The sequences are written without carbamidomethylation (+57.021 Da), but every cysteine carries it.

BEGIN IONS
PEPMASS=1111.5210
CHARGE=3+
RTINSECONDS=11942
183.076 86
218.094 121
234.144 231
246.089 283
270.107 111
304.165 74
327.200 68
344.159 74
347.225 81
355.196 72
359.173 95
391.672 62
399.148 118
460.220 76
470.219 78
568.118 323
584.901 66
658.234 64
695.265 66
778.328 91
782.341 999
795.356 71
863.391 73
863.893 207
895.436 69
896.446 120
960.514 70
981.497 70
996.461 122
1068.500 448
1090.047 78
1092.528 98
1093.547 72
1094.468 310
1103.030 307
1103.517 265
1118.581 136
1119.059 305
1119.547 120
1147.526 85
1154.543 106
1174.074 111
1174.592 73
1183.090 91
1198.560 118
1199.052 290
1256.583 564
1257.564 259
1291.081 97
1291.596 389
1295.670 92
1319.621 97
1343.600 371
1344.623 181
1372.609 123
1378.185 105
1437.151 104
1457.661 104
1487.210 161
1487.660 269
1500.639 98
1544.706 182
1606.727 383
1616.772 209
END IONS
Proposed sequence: NMITQYWPDRETAPGDISPYTIPEEDRH isolated at M+1 [likely]; alternatively NMITQ(+0.98)YWPDRETAPGDISPYTIPEEDRH [long shot]
A deamidated peptide is hard to tell from a heavier isotope of the unmodified one.
From protein: Importin-7 (IPO7, O95373) | Location: 62-89 | Organism: Homo sapiens | Neutral mass: 3331.541 Da (M+1 peak)
Identified fragments, taking the likeliest candidate:
218.094,a2
246.089,b2
270.107,int. PGD
359.173,b3
391.672,y6^2
460.220,b4
470.219,int. PGDIS
782.341,y6
795.356,b13-NH3^2
863.391,y15^2
863.893,y15^2 isotope
895.436,y7
896.446,y7 isotope
996.461,y8
1256.583,y10
1291.081,y22^2
1343.600,y11
1372.609,y23^2
1487.210,y25^2
1606.727,b13

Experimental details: The analysed material came from Homo sapiens. Experimental condition: material: cell lysate tryptic digest; method: 1D RP UHPLC-MS/MS, 360 min gradient. For these spectra the fragmentation method was HCD.